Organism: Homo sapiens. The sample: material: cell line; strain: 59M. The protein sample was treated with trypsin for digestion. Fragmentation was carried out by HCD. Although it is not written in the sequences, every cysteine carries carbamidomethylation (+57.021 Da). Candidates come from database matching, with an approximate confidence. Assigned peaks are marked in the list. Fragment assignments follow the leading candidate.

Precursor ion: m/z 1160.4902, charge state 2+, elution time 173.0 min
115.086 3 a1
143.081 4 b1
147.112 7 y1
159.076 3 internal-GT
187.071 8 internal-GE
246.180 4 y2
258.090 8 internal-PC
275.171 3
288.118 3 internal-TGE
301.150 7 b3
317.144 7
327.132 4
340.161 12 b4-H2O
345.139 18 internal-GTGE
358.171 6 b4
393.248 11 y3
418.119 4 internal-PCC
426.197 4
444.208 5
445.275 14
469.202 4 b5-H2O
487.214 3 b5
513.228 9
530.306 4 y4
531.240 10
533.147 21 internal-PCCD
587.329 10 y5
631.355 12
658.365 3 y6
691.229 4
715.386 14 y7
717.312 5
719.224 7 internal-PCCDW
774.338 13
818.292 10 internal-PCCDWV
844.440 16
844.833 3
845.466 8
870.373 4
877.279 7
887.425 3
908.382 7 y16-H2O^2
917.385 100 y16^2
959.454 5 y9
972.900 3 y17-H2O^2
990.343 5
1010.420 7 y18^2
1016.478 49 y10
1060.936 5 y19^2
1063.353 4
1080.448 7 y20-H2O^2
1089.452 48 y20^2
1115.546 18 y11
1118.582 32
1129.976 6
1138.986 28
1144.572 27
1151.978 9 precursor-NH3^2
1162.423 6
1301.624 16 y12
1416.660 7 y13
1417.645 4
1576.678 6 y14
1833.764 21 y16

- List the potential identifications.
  {"[Carbamyl]-VGTGEPCCDWVGDEGAGHFVK": "confident"}

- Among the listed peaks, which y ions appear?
  y1, y2, y3, y4, y5, y6, y7, y9, y10, y11, y12, y13, y14, y16, y18, y19 and y20.